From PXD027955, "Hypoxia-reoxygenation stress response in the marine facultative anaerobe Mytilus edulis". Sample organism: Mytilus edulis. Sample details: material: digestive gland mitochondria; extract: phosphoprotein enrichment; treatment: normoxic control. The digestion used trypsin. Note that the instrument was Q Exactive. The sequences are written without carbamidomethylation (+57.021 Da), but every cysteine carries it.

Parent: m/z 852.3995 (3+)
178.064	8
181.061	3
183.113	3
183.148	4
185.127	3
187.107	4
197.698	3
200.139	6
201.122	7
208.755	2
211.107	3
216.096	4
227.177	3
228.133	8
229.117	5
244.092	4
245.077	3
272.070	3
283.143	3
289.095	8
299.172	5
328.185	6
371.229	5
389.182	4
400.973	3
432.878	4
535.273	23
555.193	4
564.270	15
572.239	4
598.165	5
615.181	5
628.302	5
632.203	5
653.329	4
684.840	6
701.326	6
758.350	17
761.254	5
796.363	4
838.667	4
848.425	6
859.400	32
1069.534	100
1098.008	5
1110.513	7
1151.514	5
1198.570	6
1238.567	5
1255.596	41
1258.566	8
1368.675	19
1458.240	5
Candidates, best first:
1) CQNNDEVLDVLGEPITGHGTSGSR (confidence 99%)
PTMs: only the fixed ones
Molecular formula: C103H167N33O41S
Theoretical neutral mass: 2554.1718 Da
Error: +1.9 ppm
Explained intensity: 74%
Bond coverage: 12 of 23
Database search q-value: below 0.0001
Precursor neutral mass: 2554.177 Da
Stretches of unproven order: C1-Q2, N3-D5, L8-V10, P14-I15, G19-R24
Peaks accounted for: 201.122 int EV-CO, 211.107 int EV-H2O, 229.117 int EV, 245.077 int DE, 272.070 b2-NH3, 289.095 b2, 328.185 int VLD, 389.182 y4-NH3, 535.273 y11^2+, 564.270 y6, 615.181 b5-NH3, 628.302 y13^2+, 632.203 b5, 684.840 y14^2+, 701.326 y7, 758.350 y8, 761.254 b6, 848.425 y17^2+, 859.400 y9, 1069.534 y11, 1110.513 b21-NH3^2+, 1198.570 y12, 1238.567 y13-NH3, 1255.596 y13, 1368.675 y14